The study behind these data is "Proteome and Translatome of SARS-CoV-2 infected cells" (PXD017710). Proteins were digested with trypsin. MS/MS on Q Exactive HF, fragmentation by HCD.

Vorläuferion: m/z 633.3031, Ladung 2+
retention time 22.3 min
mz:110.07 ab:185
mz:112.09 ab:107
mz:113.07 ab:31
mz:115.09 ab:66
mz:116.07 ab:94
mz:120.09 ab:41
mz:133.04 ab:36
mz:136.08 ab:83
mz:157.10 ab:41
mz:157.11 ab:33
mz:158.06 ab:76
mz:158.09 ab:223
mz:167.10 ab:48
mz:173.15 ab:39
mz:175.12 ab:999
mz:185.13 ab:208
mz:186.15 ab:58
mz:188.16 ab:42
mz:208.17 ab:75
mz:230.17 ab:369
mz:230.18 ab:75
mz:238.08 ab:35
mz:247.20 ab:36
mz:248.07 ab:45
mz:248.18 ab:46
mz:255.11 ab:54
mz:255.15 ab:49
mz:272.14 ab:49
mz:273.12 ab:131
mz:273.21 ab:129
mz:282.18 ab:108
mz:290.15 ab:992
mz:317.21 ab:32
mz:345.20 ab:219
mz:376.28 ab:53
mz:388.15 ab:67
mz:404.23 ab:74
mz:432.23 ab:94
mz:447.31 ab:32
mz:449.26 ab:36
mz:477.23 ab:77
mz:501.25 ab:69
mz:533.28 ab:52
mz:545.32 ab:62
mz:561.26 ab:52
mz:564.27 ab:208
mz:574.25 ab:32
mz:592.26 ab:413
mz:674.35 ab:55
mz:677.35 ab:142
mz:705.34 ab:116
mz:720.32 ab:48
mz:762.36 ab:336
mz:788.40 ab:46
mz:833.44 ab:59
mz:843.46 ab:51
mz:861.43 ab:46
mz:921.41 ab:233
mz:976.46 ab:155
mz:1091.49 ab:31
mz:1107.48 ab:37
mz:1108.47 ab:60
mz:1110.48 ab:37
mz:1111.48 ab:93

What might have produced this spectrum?
  [TMT6plex]-DSC[Carbamidomethyl]IGVDDR 0.99

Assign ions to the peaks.
- 175.12: y1
- 290.15: y2
- 592.26: b3
- 230.17: intact tag
- 762.36: b5
- 921.41: y8
- 158.09: y1-NH3
- 345.20: b1
- 564.27: a3
- 976.46: b7
- 677.35: a4
- 273.12: y2-NH3
- 705.34: b4
- 112.09: immonium R-NH3
- 432.23: b2
- 404.23: a2
- 388.15: y3-NH3
- 833.44: a6
- 674.35: y6
- 561.26: y5
- 272.14: y2-H2O
- 861.43: b6
- 248.07: internal SC[Carbamidomethyl]
- 157.10: internal GV
- 133.04: immonium C(cam)
- 157.11: y1-H2O
- 574.25: b3-H2O
- 1091.49: b8

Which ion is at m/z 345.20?
m/z 345.20 = b1; the first residue (D), charge 1+.

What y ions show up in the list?
y1, y2, y5, y6 and y8.